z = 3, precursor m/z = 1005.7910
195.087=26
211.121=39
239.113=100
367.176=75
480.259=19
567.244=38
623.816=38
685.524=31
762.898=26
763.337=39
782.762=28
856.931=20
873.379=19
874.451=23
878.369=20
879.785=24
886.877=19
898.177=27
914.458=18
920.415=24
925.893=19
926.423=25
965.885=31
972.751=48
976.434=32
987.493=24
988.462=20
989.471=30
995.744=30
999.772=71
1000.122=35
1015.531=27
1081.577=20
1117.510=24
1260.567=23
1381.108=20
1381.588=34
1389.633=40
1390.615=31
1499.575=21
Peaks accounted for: no ion series assigned
Assignment: no reliable match
Measured neutral mass: 3014.351 Da

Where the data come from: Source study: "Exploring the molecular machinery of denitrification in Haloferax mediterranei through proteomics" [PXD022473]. The origin of the sample is Haloferax mediterranei ATCC 33500. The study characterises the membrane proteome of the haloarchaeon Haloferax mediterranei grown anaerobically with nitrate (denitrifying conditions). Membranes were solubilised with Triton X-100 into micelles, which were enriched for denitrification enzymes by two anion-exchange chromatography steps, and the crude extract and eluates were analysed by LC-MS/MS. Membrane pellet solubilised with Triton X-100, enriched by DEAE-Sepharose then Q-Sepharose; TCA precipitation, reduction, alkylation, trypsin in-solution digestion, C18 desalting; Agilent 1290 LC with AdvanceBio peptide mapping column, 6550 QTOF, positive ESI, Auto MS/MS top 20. Recorded for this sample: strain: R-4 (ATCC 33500); material: membrane fraction (detergent micelles); genotype: wild type; treatment: anaerobic with 50 mM nitrate (denitrifying); time: 6 days anaerobic incubation; medium: 20% salt water with 0.5% yeast extract; extract: Triton X-100 solubilised membrane proteins; method: reversed-phase peptide LC, positive ESI QTOF, Auto MS/MS. The peptides come from proteins digested with trypsin. Fragmentation method: CID.